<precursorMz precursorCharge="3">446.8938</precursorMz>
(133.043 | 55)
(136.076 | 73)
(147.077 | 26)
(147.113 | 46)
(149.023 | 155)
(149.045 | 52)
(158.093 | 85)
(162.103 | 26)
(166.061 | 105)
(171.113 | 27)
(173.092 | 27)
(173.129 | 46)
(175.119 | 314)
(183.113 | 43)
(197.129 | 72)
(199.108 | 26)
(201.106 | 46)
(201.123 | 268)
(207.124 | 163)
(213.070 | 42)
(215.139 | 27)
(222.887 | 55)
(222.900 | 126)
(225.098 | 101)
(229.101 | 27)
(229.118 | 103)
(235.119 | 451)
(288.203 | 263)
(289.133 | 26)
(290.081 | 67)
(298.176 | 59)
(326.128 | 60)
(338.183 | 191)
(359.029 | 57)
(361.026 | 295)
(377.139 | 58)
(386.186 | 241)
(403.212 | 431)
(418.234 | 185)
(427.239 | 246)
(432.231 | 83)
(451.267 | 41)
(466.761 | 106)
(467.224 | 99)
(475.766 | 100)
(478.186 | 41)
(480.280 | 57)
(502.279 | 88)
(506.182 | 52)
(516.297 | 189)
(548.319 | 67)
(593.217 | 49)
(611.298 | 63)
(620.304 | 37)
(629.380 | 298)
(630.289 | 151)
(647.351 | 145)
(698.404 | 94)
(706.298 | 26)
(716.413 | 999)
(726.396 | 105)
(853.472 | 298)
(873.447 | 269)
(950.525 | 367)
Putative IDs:
1) VEC(cam)PHSLLPMR [secure]
Modified residues: carbamidomethylation on C3; Molecular formula: C57H95N17O16S2; Bonds covered: 9 of 10; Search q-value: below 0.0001; Order not shown by the fragments: P9-M10
Identified fragments:
716.41	y6
235.12	internal-PH
403.21	y3
950.53	y8
175.12	y1
853.47	y7
629.38	y5
201.12	a2
427.24	y7²⁺
386.19	y3-NH3
338.18	internal-HSL
516.30	y4
418.23	y7-H2O²⁺
207.12	internal-PH-CO
466.76	y8-H2O²⁺
229.12	b2
225.10	internal-HS
475.77	y8²⁺
698.40	y6-H2O
158.09	y1-NH3
290.08	internal-EC(cam)
548.32	internal-PHSLL
611.30	y10-H2O²⁺
133.04	Imm-C(cam)
201.11	internal-PM-CO
451.27	internal-HSLL
620.30	y10²⁺
229.10	internal-PM
289.13	y2-NH3

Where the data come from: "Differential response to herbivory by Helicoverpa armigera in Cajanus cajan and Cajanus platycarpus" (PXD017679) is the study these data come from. Sample organism: Cajanus cajan. Recorded for this sample: material: leaf. Protease used: trypsin. The data come from Q Exactive HF.